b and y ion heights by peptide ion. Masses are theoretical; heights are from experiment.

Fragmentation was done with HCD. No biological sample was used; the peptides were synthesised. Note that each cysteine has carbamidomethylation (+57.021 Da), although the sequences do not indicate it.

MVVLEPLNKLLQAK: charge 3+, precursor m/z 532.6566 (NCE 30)
m=1266.778 h=300 = y(11)
m=1153.694 h=1600 = y(10)
m=1024.651 h=7500 = y(9)
m=927.599 h=600 = y(8)
m=814.515 h=1899 = y(7)
m=732.961 h=1899 = y(13)++
m=700.472 h=800 = y(6)
m=683.427 h=6201 = y(12)++
m=669.364 h=200 = b(6)
m=633.893 h=3701 = y(11)++
m=577.351 h=2800 = y(10)++
m=572.311 h=700 = b(5)
m=569.339 h=900 = b(10)++
m=512.829 h=10000 = y(9)++
m=443.269 h=300 = b(4)
m=407.761 h=200 = y(7)++
m=350.739 h=100 = y(6)++
m=330.185 h=1200 = b(3)
m=231.116 h=6001 = b(2)
m=147.113 h=800 = y(1)

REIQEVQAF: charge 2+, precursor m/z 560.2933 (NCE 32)
m=954.500 h=1300 = b(8)
m=883.463 h=4600 = b(7)
m=755.405 h=5200 = b(6)
m=656.336 h=10000 = b(5)
m=527.294 h=2400 = b(4)
m=477.754 h=900 = b(8)++
m=442.235 h=200 = b(7)++
m=399.235 h=1200 = b(3)
m=378.206 h=1000 = b(6)++
m=365.182 h=400 = y(3)
m=328.672 h=1801 = b(5)++
m=286.151 h=300 = b(2)
m=264.150 h=800 = b(4)++
m=237.123 h=3701 = y(2)
m=166.086 h=7100 = y(1)

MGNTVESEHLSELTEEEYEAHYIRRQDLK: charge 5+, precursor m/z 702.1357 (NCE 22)
m=925.463 h=3333 = y(14)++
m=860.942 h=6665 = y(13)++
m=796.421 h=6665 = y(12)++
m=714.889 h=3333 = y(11)++
m=404.160 h=3333 = b(4)
m=303.112 h=3333 = b(3)
m=260.197 h=10000 = y(2)
m=189.069 h=6665 = b(2)

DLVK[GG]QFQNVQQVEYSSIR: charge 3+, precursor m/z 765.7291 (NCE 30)
m=1322.670 h=500 = y(11)
m=1208.627 h=600 = y(10)
m=1186.621 h=1000 = b(9)
m=1109.559 h=5698 = y(9)
m=1087.553 h=1000 = b(8)
m=1034.035 h=300 = y(16)++
m=984.500 h=1700 = y(15)++
m=981.500 h=6401 = y(8)
m=973.510 h=1200 = b(7)
m=853.441 h=7202 = y(7)
m=845.452 h=700 = b(6)
m=754.373 h=10000 = y(6)
m=721.873 h=600 = b(11)++
m=698.383 h=700 = b(5)
m=657.844 h=400 = b(10)++
m=625.330 h=5200 = y(5)
m=593.814 h=700 = b(9)++
m=570.325 h=1100 = b(4)
m=555.283 h=400 = y(9)++
m=544.280 h=700 = b(8)++
m=462.267 h=2600 = y(4)
m=375.235 h=1100 = y(3)
m=328.187 h=1300 = b(3)
m=288.203 h=400 = y(2)
m=229.118 h=7002 = b(2)
m=175.119 h=1000 = y(1)

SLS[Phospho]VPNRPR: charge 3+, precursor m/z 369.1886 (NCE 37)
m=639.369 h=3601 = y(5)
m=542.316 h=900 = y(4)
m=428.273 h=300 = y(3)
m=369.722 h=2100 = y(6)++
m=320.188 h=10000 = y(5)++
m=272.172 h=2700 = y(2)
m=271.662 h=300 = y(4)++
m=214.640 h=200 = y(3)++
m=201.123 h=600 = b(2)
m=175.119 h=3601 = y(1)

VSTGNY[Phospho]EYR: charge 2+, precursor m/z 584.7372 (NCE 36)
m=1069.399 h=3401 = y(8)
m=982.367 h=4700 = y(7)
m=881.319 h=10000 = y(6)
m=824.297 h=3899 = y(5)
m=710.255 h=4199 = y(4)
m=491.687 h=1100 = y(7)++
m=467.225 h=2000 = y(3)
m=441.163 h=1500 = y(6)++
m=412.652 h=800 = y(5)++
m=338.182 h=3601 = y(2)
m=187.108 h=1400 = b(2)
m=175.119 h=3501 = y(1)

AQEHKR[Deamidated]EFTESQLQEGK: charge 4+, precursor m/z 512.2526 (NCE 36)
m=1027.496 h=600 = b(8)
m=880.427 h=900 = b(7)
m=793.384 h=200 = b(13)++
m=789.410 h=900 = y(7)
m=751.385 h=300 = b(6)
m=736.842 h=300 = b(12)++
m=702.378 h=700 = y(6)
m=672.813 h=1700 = b(11)++
m=629.297 h=2100 = b(10)++
m=594.299 h=1300 = b(5)
m=574.320 h=10000 = y(5)
m=564.775 h=1300 = b(9)++
m=529.258 h=200 = b(13)+++
m=514.251 h=700 = b(8)++
m=466.204 h=1600 = b(4)
m=461.235 h=6401 = y(4)
m=440.717 h=300 = b(7)++
m=376.196 h=100 = b(6)++
m=333.177 h=5200 = y(3)
m=329.146 h=800 = b(3)
m=287.663 h=700 = y(5)++
m=204.134 h=6299 = y(2)
m=200.103 h=3999 = b(2)
m=147.113 h=2300 = y(1)

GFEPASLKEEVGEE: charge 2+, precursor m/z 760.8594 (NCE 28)
m=1373.658 h=200 = b(13)
m=1316.622 h=200 = y(12)
m=1244.616 h=400 = b(12)
m=1187.579 h=6401 = y(11)
m=1090.526 h=700 = y(10)
m=1088.526 h=700 = b(10)
m=1019.489 h=1500 = y(9)
m=959.483 h=200 = b(9)
m=932.457 h=600 = y(8)
m=819.373 h=1200 = y(7)
m=702.346 h=500 = b(7)
m=691.278 h=200 = y(6)
m=687.333 h=300 = b(13)++
m=658.814 h=400 = y(12)++
m=622.812 h=200 = b(12)++
m=594.293 h=10000 = y(11)++
m=589.262 h=300 = b(6)
m=562.235 h=100 = y(5)
m=502.230 h=300 = b(5)
m=480.245 h=200 = b(9)++
m=433.193 h=800 = y(4)
m=431.193 h=200 = b(4)
m=277.103 h=700 = y(2)
m=205.097 h=7100 = b(2)
m=148.060 h=3799 = y(1)

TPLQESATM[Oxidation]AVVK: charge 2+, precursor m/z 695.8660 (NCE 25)
m=1244.619 h=500 = b(12)
m=1192.624 h=1801 = y(11)
m=1145.551 h=1000 = b(11)
m=1079.540 h=3501 = y(10)
m=1046.482 h=1000 = b(10)
m=975.445 h=300 = b(9)
m=951.482 h=5601 = y(9)
m=828.410 h=200 = b(8)
m=822.439 h=4600 = y(8)
m=735.407 h=1600 = y(7)
m=727.362 h=500 = b(7)
m=664.370 h=10000 = y(6)
m=656.325 h=700 = b(6)
m=645.342 h=7598 = y(12)++
m=596.816 h=2300 = y(11)++
m=569.293 h=2800 = b(5)
m=563.322 h=600 = y(5)
m=540.274 h=900 = y(10)++
m=440.250 h=3999 = b(4)
m=416.287 h=700 = y(4)
m=345.250 h=600 = y(3)
m=312.192 h=3601 = b(3)
m=246.181 h=3000 = y(2)
m=199.108 h=3000 = b(2)
m=147.113 h=2100 = y(1)